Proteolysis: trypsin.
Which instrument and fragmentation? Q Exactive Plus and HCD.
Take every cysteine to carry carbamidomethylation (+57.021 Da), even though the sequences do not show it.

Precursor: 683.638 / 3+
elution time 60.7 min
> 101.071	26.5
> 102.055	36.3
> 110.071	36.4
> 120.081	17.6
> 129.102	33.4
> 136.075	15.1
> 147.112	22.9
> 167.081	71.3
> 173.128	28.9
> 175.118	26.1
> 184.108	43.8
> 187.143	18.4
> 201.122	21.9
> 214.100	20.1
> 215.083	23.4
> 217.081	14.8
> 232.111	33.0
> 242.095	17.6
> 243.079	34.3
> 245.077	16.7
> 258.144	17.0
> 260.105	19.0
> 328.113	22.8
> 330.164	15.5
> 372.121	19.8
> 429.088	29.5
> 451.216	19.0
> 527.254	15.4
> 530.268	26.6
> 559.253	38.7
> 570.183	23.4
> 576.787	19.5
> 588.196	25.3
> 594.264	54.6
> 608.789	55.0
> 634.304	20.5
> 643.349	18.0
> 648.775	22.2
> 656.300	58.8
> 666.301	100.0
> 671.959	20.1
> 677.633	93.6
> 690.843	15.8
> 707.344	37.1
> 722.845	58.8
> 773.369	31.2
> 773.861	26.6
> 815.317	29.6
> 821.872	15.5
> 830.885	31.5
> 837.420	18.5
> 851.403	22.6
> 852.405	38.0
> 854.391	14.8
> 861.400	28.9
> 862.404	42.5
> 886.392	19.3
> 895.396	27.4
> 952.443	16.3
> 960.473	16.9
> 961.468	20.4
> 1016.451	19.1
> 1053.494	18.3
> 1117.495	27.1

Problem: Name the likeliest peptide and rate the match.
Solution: QMEDTLDVTDGHITNM[+15.9949]GR (99%)

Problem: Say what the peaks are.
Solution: 101.071 is a1; 102.055 is immonium E; 110.071 is immonium H; 173.128 is int VT-28; 175.118 is y1; 201.122 is int VT; 217.081 is int DT; 232.111 is a2; 242.095 is b2-18; 243.079 is b2-17; 245.077 is int ED; 260.105 is b2; 330.164 is int DTL; 372.121 is b3-17; 451.216 is y8^2; 527.254 is y10-64^2; 530.268 is y5-64; 559.253 is y10^2; 576.787 is y11-64^2; 588.196 is b5-17; 594.264 is y5; 608.789 is y11^2; 634.304 is y12-64^2; 643.349 is y6-64; 666.301 is y12^2; 677.633 is precursor-18^3; 690.843 is y13-64^2; 707.344 is y6; 722.845 is y13^2; 773.369 is y14^2; 815.317 is b7-18; 821.872 is y15-18^2; 830.885 is y15^2; 886.392 is y16-18^2; 895.396 is y16^2; 1016.451 is y9; 1117.495 is y10

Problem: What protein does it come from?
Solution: F-actin-capping protein subunit beta (AXG93_1356s1260, A0A176WTL7), residues 199 to 216.